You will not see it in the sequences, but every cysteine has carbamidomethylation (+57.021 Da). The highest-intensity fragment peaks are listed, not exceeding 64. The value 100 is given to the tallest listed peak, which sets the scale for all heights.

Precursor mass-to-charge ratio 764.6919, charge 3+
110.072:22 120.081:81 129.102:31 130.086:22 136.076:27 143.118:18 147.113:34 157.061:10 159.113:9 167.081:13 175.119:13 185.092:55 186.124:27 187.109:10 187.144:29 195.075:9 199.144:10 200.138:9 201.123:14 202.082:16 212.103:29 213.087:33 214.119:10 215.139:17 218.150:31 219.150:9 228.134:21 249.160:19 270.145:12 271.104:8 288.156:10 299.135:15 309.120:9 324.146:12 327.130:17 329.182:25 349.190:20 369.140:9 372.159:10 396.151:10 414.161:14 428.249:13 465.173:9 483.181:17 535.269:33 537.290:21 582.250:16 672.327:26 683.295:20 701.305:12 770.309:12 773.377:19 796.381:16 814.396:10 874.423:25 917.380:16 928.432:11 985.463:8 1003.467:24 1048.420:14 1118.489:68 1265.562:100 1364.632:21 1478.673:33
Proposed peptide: DPNSSVTLNVFDETTHWMAK
Posterior probability: 99%
Close rivals: -
Molecular formula: C100H150N26O34S | Calculated monoisotopic mass: 2291.0528 Da | Intensity explained: 84% | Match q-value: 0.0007 | Neutral mass: 2291.054 Da | Residues the ladder does not order: D1-P2, S5-T7
Fragment assignments:
110.072 → immonium H
120.081 → immonium F
129.102 → y1-H2O
130.086 → y1-NH3
147.113 → y1
159.113 → int(SV-CO)
185.092 → a2
186.124 → int(NV-CO)
187.109 → int(SV)
187.144 → int(TL-CO)
195.075 → b2-H2O
200.138 → y2-H2O
201.123 → y2-NH3
202.082 → int(NS)
212.103 → int(PN)
213.087 → b2
214.119 → int(NV)
215.139 → int(TL)
218.150 → y2
228.134 → int(LN)
270.145 → int(SVT-H2O)
288.156 → int(SVT)
299.135 → a3
309.120 → b3-H2O
324.146 → int(HW)
327.130 → b3
329.182 → int(TLN)
349.190 → y3
396.151 → b4-H2O
414.161 → b4
428.249 → int(VTLN)
483.181 → b5-H2O
535.269 → y4
582.250 → b6-H2O
672.327 → y5
683.295 → b7-H2O
701.305 → b7
773.377 → y6
796.381 → y13²⁺
814.396 → b8
874.423 → y7
928.432 → b9
985.463 → y8-H2O
1003.467 → y8
1118.489 → y9
1265.562 → y10
1364.632 → y11
1478.673 → y12

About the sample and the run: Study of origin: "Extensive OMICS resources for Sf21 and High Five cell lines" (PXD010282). Organisms in this study: Spodoptera frugiperda and Trichoplusia ni. Conditions of this sample: strain: Sf21; material: cells; extract: tryptic peptides, high pH reversed-phase prefractionated; method: MaxQuant Andromeda peak list, HCD FTMS. Digestion protease: trypsin. Fragments with a clear isotope pattern were recalculated as singly charged ions.